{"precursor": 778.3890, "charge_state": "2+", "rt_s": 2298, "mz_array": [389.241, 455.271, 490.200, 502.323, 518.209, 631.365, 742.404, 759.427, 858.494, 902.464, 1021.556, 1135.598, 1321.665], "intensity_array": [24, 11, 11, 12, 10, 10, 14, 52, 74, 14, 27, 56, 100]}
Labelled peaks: 389.241 y3 +IEK | 502.323 y4 +I | 631.365 y5 +E | 759.427 y6 +Q | 858.494 y7 +V | 1021.556 y8 +Y | 1135.598 y9 +N | 1321.665 y11 +GE | 742.404 y6-NH3
Ranking:
#1 SFGENYVQEIIEK	99%
Monoisotopic mass: 1554.7566 Da; Explained intensity: 89%; Bonds covered: 8 of 12; Protein match: Pyridoxal phosphate homeostasis protein (At1g11930, Q944L8); Residues: 72-84; Species: Arabidopsis thaliana

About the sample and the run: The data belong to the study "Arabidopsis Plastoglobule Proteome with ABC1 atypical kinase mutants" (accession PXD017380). Sample source (organism): Arabidopsis thaliana. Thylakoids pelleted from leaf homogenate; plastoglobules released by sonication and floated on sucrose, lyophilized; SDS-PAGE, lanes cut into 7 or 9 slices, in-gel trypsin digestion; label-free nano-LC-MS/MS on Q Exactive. Experimental condition: strain: Col-0; time: 2.5 weeks growth; medium: soil, 16 hour photoperiod. The protease used was trypsin. The spectra were recorded on Q Exactive.